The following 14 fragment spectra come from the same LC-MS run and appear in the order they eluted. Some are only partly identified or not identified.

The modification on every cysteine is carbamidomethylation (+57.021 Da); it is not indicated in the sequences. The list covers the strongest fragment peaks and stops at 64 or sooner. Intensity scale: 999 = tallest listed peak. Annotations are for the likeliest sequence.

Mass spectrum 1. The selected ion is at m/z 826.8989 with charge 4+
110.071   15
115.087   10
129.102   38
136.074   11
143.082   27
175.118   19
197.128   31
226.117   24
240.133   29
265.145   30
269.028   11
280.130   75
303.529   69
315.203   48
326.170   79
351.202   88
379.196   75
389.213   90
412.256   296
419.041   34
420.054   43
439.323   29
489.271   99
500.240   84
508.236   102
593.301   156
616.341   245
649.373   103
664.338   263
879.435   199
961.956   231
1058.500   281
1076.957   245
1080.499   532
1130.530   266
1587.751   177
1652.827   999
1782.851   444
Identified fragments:
y14 1080.50
b17 1782.85
b10 1058.50
y8 664.34
b19-H2O^2 961.96
y11 879.44
y7 593.30
y5 389.21
b5 500.24
y1-H2O 129.10
int. AAP 240.13
b2 143.08
a2 115.09
First choice: AAEEVKTEEAAPKEPAMASAAAAGGSGSAAGFGGAGK
Confidence: very likely, 90%
Other contenders: none

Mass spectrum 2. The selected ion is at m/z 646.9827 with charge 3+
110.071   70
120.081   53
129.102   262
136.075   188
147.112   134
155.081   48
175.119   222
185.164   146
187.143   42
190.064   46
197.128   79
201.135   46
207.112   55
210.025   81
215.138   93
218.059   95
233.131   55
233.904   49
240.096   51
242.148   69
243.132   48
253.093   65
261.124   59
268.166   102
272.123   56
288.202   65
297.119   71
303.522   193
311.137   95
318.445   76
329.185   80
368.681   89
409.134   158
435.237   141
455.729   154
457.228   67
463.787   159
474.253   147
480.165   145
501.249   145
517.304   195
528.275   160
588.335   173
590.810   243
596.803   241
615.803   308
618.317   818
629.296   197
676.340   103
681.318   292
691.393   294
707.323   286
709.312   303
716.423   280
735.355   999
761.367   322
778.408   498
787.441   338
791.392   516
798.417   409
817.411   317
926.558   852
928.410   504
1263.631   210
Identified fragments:
y9 926.56
y7 716.42
y1-H2O 129.10
y5 517.30
y6 588.34
y9^2 463.79
y1 147.11
b2 218.06
a2 190.06
First choice: GCEM(ox)M(ox)LTSAPIKAEAGLK
Confidence: very likely, 90%
Other contenders: none

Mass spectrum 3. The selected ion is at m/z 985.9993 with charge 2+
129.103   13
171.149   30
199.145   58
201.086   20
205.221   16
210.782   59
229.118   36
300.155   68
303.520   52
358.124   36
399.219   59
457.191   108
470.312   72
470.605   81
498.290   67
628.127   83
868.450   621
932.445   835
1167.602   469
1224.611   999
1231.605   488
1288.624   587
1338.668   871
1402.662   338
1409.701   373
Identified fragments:
y13-CH4SO 1338.67
y8 932.45
y8-CH4SO 868.45
y12 1288.62
y11 1231.61
y11-CH4SO 1167.60
y14-CH4SO 1409.70
y13 1402.66
y4-CH4SO 470.31
int. VEA 300.16
b5 498.29
b2 199.15
a2 171.15
First choice: VVVEAANGPTTPEGDM(ox)VLR
Confidence: very likely, 90%
Other contenders: none

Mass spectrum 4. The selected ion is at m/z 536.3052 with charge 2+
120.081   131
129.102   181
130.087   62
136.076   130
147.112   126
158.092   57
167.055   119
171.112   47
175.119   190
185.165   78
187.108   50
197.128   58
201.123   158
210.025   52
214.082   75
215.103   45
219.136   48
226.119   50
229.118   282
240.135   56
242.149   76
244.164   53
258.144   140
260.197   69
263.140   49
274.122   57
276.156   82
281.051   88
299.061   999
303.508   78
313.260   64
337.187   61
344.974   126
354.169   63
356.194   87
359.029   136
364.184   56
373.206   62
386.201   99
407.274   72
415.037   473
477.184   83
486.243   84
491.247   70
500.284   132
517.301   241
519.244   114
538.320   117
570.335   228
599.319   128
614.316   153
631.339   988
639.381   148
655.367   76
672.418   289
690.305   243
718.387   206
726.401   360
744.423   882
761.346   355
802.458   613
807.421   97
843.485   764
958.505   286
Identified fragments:
y5 631.34
y6 744.42
y7 843.49
y6-H2O 726.40
y8 958.51
b2 229.12
y4 517.30
y1-H2O 129.10
a2 201.12
y5-NH3 614.32
y2-H2O 258.14
y1 147.11
y3-H2O 386.20
int. NLQ 356.19
y2 276.16
y1-NH3 130.09
First choice: LDVINLQEK
Confidence: near certain, 99%
Other contenders: none

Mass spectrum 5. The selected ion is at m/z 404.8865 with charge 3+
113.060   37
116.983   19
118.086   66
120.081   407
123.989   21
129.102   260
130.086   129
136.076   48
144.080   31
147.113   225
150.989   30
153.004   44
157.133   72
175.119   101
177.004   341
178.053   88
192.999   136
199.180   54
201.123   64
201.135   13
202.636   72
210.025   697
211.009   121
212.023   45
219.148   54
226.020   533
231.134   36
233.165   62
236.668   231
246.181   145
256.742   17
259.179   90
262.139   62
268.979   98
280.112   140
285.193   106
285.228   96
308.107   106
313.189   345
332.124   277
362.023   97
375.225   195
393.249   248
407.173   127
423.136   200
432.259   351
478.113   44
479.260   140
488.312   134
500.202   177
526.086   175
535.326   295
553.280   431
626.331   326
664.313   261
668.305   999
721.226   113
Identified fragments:
y5 668.31
y4 553.28
imm. F 120.08
b4 432.26
y1-H2O 129.10
y3 393.25
y1 147.11
int. DCF 423.14
y2 246.18
y1-NH3 130.09
int. CFV 407.17
int. KGV 285.19
First choice: FKGVLDCFVK
Confidence: near certain, 99%
Other contenders: none

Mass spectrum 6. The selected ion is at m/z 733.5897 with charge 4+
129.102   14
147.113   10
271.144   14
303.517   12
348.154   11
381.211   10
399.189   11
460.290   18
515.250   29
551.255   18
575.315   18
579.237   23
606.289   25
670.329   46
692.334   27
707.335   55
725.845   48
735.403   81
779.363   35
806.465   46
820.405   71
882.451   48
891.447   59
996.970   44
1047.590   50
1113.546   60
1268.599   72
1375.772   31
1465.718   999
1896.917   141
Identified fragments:
y12 1268.60
y13^2 670.33
b7 779.36
b6 692.33
b5 579.24
y5 460.29
y6 575.32
y1-H2O 129.10
y1 147.11
First choice: KDDGYISEDEGLGNVAADYCAIDGAGKK
Confidence: very likely, 90%
Other contenders: none

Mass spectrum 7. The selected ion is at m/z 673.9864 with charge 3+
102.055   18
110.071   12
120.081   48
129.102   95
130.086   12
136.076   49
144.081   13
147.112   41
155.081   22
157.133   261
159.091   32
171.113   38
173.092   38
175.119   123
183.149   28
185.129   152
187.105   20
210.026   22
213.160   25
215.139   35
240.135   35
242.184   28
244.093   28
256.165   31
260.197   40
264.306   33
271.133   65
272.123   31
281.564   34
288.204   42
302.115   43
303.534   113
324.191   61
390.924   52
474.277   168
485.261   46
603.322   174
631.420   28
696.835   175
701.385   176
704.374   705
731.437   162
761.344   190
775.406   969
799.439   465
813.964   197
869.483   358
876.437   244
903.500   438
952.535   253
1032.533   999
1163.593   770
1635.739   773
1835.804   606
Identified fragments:
y8 1032.53
y6 775.41
y13 1635.74
y9 1163.59
y5 704.37
y15 1835.80
y7 903.50
a2 157.13
y12^2 761.34
y11^2 696.84
y4 603.32
y3 474.28
b2 185.13
y1 175.12
y2 288.20
int. AT 173.09
imm. W 159.09
b3 256.17
int. EN 244.09
int. AT-H2O 155.08
imm. E 102.06
First choice: ALAENENDMEKATEWLR
Confidence: near certain, 99%
Other contenders: none

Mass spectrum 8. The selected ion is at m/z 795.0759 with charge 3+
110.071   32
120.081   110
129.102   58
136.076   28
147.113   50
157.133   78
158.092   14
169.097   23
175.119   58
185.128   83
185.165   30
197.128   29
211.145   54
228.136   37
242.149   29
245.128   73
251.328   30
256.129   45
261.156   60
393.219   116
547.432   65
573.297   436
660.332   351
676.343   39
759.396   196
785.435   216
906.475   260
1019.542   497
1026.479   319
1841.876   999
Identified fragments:
y18 1841.88
y9 1019.54
y5 573.30
y6 660.33
y8 906.48
y7 759.40
imm. F 120.08
b2 185.13
a2 157.13
int. FP 245.13
y2 261.16
y1-H2O 129.10
int. PL 211.15
y1 147.11
int. LGG 228.14
imm. H 110.07
First choice: AIFPLGGNAANNHSIFVSPNTNK
Confidence: very likely, 90%
Other contenders: none

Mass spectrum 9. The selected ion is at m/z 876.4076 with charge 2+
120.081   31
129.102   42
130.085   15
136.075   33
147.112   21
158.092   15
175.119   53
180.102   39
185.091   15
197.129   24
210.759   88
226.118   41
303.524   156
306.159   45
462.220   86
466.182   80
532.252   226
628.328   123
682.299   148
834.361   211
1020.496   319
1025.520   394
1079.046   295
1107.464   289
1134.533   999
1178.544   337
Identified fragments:
y10 1134.53
y9 1020.50
b10 1107.46
y4 532.25
y1 175.12
y2 306.16
imm. F 120.08
b2-CH4SO 197.13
y1-NH3 158.09
First choice: IM(ox)DEINFGNGLPEMR
Confidence: very likely, 90%
Other contenders: none

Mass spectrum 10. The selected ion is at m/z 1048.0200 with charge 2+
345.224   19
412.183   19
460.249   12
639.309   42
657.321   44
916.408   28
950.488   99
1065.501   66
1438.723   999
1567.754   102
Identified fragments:
y12 1438.72
y13 1567.75
y8 950.49
y9 1065.50
b6 657.32
b6-H2O 639.31
y3 345.22
y4 460.25
First choice: VQGDKEPIYDFTLEDLGR
Confidence: very likely, 90%
Other contenders: none

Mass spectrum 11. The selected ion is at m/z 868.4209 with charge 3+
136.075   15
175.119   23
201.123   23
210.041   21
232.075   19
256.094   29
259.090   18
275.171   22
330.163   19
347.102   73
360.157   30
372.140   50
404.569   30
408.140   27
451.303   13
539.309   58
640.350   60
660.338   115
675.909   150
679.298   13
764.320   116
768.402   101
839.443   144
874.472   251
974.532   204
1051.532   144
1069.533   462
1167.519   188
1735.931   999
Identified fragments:
y10 1069.53
y10-H2O 1051.53
y8 839.44
y7 768.40
b3 347.10
y5 640.35
y4 539.31
y1 175.12
b2 232.08
int. DIT 330.16
First choice: ACDITFLDLGNNSITEAGATHLNR
Confidence: very likely, 90%
Other contenders: none

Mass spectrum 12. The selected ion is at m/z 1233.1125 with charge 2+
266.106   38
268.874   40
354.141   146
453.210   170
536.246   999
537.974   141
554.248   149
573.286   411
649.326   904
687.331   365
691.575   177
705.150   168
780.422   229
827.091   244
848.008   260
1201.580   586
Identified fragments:
b5-H2O 536.25
b6-H2O 649.33
y11 1201.58
y5 573.29
y6 687.33
b7 780.42
b4 453.21
b5 554.25
b3 354.14
First choice: (pyro)-QNQVTILANEAVSAENINPEEAK
Confidence: very likely, 90%
Other contenders: none

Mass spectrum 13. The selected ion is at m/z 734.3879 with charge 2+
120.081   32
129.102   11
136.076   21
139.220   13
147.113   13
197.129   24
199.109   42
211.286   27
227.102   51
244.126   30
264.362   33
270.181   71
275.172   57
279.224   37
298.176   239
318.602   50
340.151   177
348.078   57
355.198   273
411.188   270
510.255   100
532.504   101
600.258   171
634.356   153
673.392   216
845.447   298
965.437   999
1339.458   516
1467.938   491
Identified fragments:
y9 845.45
b4 411.19
y7 673.39
b3 340.15
b5 510.26
int. VLG 270.18
a2 197.13
y1 147.11
y1-H2O 129.10
First choice: (pyro)-QIDAVLGDLGADAVK
Confidence: very likely, 90%
Other contenders: none

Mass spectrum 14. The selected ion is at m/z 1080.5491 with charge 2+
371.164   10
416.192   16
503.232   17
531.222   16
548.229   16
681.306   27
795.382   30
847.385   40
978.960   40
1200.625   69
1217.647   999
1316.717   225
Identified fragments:
y10 1217.65
y11 1316.72
y10-NH3 1200.63
y5 681.31
int. PNGF 416.19
First choice: IAEDPNGFVPLNVICAFQR
Confidence: toss-up, 60%
Other contenders: none

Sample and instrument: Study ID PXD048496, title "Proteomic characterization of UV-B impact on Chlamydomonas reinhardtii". The sample under study is from Chlamydomonas reinhardtii. Sample details: material: cells, membrane-enriched pellet; treatment: control (UV-B blocked); time: 16 h; medium: High Salt Medium. The proteins had been digested by trypsin. Recorded on Q Exactive HF.